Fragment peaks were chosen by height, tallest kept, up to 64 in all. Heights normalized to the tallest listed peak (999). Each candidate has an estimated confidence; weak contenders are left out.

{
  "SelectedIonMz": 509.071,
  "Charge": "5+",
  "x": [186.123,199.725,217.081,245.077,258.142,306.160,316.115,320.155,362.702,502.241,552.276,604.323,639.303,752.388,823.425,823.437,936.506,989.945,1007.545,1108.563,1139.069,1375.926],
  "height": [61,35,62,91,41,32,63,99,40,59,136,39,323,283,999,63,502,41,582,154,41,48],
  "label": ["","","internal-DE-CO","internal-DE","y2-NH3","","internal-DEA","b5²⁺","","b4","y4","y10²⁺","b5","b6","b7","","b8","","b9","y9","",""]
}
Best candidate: MRVDHIAIAVNNVDEALKNYQK
Match probability: 90%
Not ruled out: none
Modifications: none; Calculated monoisotopic mass: 2540.3169 Da; Intensity explained: 90%; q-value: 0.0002; Protein: Methylmalonyl-CoA epimerase (NVIE_028610, A0A060HPR9); Location: 1-22; Protein's organism: Nitrososphaera viennensis; Residues the ladder does not order: M1-D4, V10-N12, D14-K18, N19-K22

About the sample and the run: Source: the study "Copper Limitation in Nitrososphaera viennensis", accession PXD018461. Taxonomy: Nitrososphaera viennensis EN76. Conditions of this sample: strain: EN76; material: cells; treatment: copper limitation (TETA chelator); time: 13 days; extract: TRIzol protein extract. Digestion of the proteins employed trypsin. The data come from Q Exactive Plus. Fragments with a clear isotope pattern were recalculated as singly charged ions.